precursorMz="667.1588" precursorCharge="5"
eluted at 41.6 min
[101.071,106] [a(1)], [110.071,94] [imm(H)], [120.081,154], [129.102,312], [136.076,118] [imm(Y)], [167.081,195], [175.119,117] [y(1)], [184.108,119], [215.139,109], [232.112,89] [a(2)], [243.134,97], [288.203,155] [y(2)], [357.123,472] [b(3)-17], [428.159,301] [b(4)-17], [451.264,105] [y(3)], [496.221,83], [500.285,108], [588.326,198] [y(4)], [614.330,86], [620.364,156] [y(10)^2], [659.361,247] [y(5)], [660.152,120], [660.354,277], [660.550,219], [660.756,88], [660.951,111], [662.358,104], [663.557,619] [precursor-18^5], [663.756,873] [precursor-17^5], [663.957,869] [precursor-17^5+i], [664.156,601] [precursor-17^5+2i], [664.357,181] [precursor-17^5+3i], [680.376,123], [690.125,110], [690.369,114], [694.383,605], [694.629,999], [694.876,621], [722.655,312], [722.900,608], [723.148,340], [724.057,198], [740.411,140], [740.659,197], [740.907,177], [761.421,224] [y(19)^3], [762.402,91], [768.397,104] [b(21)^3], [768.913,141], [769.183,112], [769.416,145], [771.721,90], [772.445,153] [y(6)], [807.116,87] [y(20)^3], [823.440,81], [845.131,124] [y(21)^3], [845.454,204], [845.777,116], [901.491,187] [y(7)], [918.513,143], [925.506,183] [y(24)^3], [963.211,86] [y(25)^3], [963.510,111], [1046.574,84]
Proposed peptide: QMNALGALNHLMTNRQEGIPLKELAHYLR [99%]
Formula: C145H239N45O41S2 | Monoisotopic mass: 3330.7442 Da | Precursor error: +4.0 ppm | Intensity explained: 44% | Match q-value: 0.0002 | Protein: Transcriptional regulator, MarR family (Amuc_2028, B2UP67) | Taxon: Akkermansia muciniphila | Neutral mass: 3330.758 Da | Order not shown by the fragments: Q1-A4, G6-L8, L11-I19, P20-L21

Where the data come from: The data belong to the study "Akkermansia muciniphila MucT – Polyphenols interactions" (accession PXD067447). Taxonomy: Akkermansia muciniphila ATCC BAA-835. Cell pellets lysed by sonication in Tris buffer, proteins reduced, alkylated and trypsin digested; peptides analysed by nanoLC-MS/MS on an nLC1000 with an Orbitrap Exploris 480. Enzyme: trypsin. The fragmentation method was HCD, and the measurements were made on Orbitrap Exploris 480.